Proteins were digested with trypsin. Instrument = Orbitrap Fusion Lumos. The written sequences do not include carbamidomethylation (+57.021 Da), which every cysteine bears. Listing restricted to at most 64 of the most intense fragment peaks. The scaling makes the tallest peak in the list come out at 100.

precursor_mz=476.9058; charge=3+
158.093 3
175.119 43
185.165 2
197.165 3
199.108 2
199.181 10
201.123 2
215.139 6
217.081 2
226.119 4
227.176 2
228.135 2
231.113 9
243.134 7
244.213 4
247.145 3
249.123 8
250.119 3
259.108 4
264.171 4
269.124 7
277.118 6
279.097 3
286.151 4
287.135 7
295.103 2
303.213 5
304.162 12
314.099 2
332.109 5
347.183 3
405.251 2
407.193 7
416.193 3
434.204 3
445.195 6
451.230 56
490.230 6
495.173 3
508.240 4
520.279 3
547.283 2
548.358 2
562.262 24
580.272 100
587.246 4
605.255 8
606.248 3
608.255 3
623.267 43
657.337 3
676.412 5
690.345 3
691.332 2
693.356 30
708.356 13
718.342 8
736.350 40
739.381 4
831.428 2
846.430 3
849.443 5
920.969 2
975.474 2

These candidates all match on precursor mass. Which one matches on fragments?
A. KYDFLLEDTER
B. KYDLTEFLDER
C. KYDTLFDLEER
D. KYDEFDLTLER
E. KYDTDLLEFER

E

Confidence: 0.99
Interpreted peaks: 175.119 y1, 304.162 y2, 451.230 y3, 226.119 y3++, 580.272 y4, 693.356 y5, 347.183 y5++, 407.193 b3, 508.240 b4, 623.267 b5, 736.350 b6, 849.443 b7, 158.093 y1-NH3, 286.151 y2-H2O, 287.135 y2-NH3, 434.204 y3-NH3, 562.262 y4-H2O, 490.230 b4-H2O, 605.255 b5-H2O, 718.342 b6-H2O, 831.428 b7-H2O, 264.171 a2, 708.356 a6, 199.181 internal-LL-CO, 215.139 internal-LE-CO, 217.081 internal-DT, 227.176 internal-LL, 243.134 internal-LE, 249.123 internal-EF-CO, 259.108 internal-EF-H2O, 277.118 internal-EF, 279.097 internal-YD, 314.099 internal-DTD-H2O, 332.109 internal-DTD, 445.195 internal-DTDL, 495.173 internal-YDTD